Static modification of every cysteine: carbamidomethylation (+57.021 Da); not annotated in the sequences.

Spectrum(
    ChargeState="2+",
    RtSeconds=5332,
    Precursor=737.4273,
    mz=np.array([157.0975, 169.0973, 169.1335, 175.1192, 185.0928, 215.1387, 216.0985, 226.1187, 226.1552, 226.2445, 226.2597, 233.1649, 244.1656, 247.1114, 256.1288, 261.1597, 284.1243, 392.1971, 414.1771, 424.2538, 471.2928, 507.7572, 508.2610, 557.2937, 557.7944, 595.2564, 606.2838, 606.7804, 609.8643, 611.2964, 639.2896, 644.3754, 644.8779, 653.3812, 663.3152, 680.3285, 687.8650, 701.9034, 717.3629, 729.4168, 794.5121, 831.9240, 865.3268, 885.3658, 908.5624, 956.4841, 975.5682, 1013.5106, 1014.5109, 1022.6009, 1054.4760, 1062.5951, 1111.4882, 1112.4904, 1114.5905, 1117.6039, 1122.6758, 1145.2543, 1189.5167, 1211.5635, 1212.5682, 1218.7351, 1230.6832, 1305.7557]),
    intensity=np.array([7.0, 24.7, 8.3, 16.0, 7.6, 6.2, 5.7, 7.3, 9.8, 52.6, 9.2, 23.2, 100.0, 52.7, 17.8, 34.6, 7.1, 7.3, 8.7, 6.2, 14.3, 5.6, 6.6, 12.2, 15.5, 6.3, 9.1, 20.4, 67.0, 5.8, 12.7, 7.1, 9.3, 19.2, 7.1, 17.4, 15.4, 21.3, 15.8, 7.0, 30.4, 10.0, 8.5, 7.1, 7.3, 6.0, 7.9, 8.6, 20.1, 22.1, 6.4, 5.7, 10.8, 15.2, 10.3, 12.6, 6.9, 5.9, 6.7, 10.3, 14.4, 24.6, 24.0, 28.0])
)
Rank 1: APSPVNNPLLGGIPK (confidence 0.99)
Elemental formula: C67H112N18O19 | Monoisotopic mass: 1472.8351 Da | Cleavages seen: 9 of 14 | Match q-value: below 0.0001 | Order not shown by the fragments: P4-V5, P8-L10, P14-K15
Fragment ions: 157.0975 PS-CO internal | 169.0973 b2 | 185.0928 PS internal | 226.1552 y2-H2O | 244.1656 y2 | 256.1288 b3 | 471.2928 y5 | 609.8643 y12++ | 644.3754 y13-H2O++ | 644.8779 y13-H2O++ isotope | 653.3812 y13++ | 663.3152 b7-NH3 | 680.3285 b7 | 701.9034 y14++ | 794.5121 y8 | 908.5624 y9 | 1022.6009 y10 | 1117.6039 b12 | 1218.7351 y12 | 1230.6832 b13 | 1305.7557 y13

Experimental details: The sample was obtained from Arabidopsis thaliana. Phosphopeptides enriched by HAMMOC (hydroxy acid-modified metal oxide chromatography); label-free quantification by data-dependent acquisition on a Q Exactive. Experimental condition: strain: Col-0; genotype: wild type; material: root; treatment: abscisic acid (ABA); dose: 50 µM; time: 0 min; extract: phosphopeptide enrichment (HAMMOC). Enzymatic digestion was performed using trypsin. Fragmentation by HCD; spectra measured on Q Exactive.